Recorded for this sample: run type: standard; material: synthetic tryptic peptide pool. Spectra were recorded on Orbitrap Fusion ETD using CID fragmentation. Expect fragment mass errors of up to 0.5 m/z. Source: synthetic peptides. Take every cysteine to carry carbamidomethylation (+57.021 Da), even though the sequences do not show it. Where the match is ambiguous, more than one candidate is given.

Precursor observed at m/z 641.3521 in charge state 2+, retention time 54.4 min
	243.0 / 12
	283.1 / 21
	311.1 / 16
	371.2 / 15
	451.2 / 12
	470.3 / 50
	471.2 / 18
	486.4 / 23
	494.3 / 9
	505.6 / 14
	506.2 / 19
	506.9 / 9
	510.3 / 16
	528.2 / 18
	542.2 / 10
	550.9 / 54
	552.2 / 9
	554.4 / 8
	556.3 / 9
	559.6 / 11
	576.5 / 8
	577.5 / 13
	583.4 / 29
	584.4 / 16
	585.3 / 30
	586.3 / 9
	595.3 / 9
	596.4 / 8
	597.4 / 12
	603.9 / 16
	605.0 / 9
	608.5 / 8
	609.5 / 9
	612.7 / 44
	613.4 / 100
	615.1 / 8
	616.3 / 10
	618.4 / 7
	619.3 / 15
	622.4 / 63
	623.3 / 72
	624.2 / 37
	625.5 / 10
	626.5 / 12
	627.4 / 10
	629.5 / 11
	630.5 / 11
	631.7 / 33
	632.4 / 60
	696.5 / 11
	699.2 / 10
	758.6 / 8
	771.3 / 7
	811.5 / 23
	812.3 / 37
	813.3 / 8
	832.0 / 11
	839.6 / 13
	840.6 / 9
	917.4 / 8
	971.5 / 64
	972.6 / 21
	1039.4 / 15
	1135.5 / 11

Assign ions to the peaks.
470.3,y4
583.4,y5
696.5,y6
811.5,y7
971.5,y8
486.4,y8^2
311.1,b2
471.2,b3
699.2,b5
812.3,b6
1135.5,b9
550.9,y9-H2O^2
283.1,a2
632.4,p-H2O^2
813.3,b6 iso1
972.6,y8 iso1

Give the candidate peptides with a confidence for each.
YFCDLLPLLK 98%